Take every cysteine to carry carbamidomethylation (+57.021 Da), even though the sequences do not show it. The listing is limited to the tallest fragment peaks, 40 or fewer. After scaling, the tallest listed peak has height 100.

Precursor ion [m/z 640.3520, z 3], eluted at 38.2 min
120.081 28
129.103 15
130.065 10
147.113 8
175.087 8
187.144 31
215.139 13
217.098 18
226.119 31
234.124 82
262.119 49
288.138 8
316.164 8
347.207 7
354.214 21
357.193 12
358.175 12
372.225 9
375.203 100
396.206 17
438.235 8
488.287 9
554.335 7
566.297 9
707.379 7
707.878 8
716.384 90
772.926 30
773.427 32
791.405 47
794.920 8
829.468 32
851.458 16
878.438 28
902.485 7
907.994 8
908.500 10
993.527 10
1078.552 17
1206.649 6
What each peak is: 147.113: y1, 438.235: y3, 566.297: y4, 791.405: y6, 396.206: y6(2+), 878.438: y7, 1078.552: y9, 1206.649: y10, 716.384: y12(2+), 772.926: y13(2+), 829.468: y14(2+), 262.119: b2, 375.203: b3, 488.287: b4, 129.103: y1-H2O, 707.379: y12-H2O(2+), 707.878: y12-NH3(2+), 357.193: b3-H2O, 358.175: b3-NH3, 234.124: a2, 347.207: a3, 226.119: internal PQ, 354.214: internal PQK, 120.081: imm. F, 773.427: y13(2+)+i
Candidates, best first:
  NFLLPQKSLSPQQYQK, 99%
Modifications: none
Molecular formula: C88H139N23O25
Calculated monoisotopic mass: 1918.0312 Da
Explained intensity: 80%
Protein: Interferon epsilon (IFNE, Q86WN2)
Observed mass: 1918.034 Da
Order not shown by the fragments: N1-F2, P5-Q6, S8-L9, P11-Q12, Y14-Q15

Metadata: Sample: Homo sapiens. Protein cleavage by trypsin. How were the ions fragmented? By HCD.